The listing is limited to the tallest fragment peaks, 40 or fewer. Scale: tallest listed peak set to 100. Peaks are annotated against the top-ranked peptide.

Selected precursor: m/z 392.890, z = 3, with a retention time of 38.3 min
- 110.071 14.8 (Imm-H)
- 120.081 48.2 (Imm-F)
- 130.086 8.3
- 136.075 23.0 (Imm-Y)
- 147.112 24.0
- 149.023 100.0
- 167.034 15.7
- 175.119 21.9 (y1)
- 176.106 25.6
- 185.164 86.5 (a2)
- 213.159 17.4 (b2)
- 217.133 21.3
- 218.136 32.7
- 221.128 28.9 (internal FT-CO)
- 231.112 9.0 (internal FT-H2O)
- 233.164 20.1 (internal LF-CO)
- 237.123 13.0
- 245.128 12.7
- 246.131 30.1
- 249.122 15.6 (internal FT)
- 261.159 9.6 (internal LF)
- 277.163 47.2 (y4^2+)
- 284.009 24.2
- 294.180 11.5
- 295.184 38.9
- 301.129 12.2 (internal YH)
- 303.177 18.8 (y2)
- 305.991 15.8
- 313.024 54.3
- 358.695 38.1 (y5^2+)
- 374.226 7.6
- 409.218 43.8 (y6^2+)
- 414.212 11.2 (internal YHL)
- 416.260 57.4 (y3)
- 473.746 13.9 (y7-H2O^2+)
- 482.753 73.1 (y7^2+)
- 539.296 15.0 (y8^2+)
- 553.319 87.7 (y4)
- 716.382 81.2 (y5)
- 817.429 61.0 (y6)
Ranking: {"VLFTYHLQR": "99%"}
Monoisotopic mass: 1175.6451 Da
Explained intensity: 66%
From protein: Polyprenol dehydrogenase (DHRSX, Q8N5I4)
Taxon: Homo sapiens
Residues whose order the peaks leave open: none

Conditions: Taxonomy: Homo sapiens. The experiment used HCD for fragmentation.